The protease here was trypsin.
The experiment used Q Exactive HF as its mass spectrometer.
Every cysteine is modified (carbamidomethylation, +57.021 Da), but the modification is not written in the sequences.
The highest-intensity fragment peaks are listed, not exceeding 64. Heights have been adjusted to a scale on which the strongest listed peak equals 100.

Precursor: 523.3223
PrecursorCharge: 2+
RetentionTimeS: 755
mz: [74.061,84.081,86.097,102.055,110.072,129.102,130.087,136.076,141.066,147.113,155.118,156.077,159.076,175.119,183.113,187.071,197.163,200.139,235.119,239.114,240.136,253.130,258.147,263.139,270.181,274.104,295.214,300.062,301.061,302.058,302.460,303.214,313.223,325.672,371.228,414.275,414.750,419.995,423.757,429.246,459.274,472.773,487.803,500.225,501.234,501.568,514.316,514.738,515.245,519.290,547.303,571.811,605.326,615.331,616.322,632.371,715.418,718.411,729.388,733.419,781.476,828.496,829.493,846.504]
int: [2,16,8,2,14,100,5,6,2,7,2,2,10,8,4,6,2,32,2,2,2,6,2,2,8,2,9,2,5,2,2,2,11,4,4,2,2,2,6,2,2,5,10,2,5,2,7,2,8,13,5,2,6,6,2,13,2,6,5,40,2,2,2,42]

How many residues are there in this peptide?
9 amino acid residues.

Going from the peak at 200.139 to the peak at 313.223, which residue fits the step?
A difference of 113.084 is observed; it matches leucine or isoleucine (L/I), residue mass 113.084.

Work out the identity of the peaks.
y1 +K = 147.113, y2 +R = 303.214, y4 +SE = 519.290, y5 +L = 632.371, y6 +T = 733.419, y7 +L = 846.504, y7++ = 423.757, y8++ +K = 487.803, b2 +AK = 200.139, b3 +L = 313.223, b4 +T = 414.275, y1-H2O = 129.102, y1-NH3 = 130.087, y7-H2O = 828.496, y7-H2O++ = 414.750, b2-NH3 = 183.113, b3-H2O = 295.214, precursor-H2O++ = 514.316, imm T = 74.061, imm K-NH3 = 84.081, imm L/I = 86.097, imm E = 102.055

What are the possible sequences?
AKLTLSERK, probability 0.99

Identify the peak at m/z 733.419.
The peak at m/z 733.419 is assigned to y6, which represents the last 6 residues (TLSERK), charge 1+.